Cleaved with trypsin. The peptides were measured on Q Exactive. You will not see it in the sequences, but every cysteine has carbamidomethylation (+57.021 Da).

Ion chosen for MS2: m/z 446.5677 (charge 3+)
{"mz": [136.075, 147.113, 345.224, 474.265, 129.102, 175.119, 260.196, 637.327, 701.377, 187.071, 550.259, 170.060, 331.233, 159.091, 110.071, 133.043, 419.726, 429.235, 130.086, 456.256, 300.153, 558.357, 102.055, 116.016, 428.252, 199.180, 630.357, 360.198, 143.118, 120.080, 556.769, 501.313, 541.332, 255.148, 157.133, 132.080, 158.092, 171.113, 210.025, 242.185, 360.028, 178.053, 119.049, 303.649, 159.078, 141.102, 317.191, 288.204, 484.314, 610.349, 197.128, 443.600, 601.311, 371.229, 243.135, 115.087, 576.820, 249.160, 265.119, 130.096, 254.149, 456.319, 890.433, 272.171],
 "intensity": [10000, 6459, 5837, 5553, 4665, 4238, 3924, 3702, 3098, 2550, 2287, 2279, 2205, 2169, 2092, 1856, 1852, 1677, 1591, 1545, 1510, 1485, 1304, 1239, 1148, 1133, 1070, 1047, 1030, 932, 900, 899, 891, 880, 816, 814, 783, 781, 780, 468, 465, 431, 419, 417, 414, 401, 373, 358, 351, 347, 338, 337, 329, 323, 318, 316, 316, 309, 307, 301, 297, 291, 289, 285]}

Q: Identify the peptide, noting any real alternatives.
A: KIEIGCYEGLR (confidence 0.99)

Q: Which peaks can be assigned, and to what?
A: 102.06 immonium E, 133.04 immonium C(cam), 136.08 immonium Y, 158.09 y1-NH3+, 175.12 y1+, 242.19 b2+, 288.20 y2+, 300.15 internal EIG, 345.22 y3+, 371.23 b3+, 456.26 y4-H2O+, 456.32 a4+, 474.27 y4+, 484.31 b4+, 541.33 b5+, 637.33 y5+, 701.38 b6+

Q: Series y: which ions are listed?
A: y1, y2, y3, y4 and y5.

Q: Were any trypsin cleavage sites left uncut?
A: Yes: after K1 (1 in all).